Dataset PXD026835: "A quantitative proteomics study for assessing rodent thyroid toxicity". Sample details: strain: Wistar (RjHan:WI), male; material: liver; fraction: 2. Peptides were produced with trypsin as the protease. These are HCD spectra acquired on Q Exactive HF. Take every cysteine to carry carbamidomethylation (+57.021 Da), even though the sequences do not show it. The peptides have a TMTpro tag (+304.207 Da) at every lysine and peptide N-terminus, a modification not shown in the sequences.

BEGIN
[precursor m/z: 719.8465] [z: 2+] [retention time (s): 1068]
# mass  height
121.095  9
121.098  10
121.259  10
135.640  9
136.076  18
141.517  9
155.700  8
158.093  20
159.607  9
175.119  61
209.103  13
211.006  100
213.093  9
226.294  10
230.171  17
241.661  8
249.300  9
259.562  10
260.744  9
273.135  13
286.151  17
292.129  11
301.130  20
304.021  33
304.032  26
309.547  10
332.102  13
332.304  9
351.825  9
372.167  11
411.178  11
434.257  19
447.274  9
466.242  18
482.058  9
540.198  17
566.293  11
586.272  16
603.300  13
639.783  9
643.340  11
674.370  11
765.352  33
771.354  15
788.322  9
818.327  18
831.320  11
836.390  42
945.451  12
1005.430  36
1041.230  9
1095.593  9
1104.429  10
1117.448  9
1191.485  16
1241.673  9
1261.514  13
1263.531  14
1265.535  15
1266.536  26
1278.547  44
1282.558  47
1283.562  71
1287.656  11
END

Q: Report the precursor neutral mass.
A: 1437.678 Da, where the mass equals 2 times (m/z − 1.00728).

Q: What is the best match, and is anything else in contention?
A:
1) ECGNAHYQR (98%)

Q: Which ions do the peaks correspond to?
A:
175.119,y1
466.242,y3
603.300,y4
1005.430,y8
434.257,b1
765.352,b4
836.390,b5
158.093,y1-NH3
286.151,y2-NH3
586.272,y4-NH3
771.354,y6-NH3
566.293,a2
332.102,CGN internal
372.167,AHY internal
136.076,imm. Y

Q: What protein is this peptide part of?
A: Peptidyl-prolyl cis-trans isomerase FKBP8 (Fkbp8, Q3B7U9), residues 217 to 225.

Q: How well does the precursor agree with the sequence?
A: Error in ppm: +2.8 (calculated m/z 719.8445).

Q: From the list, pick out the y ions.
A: y1, y3, y4 and y8.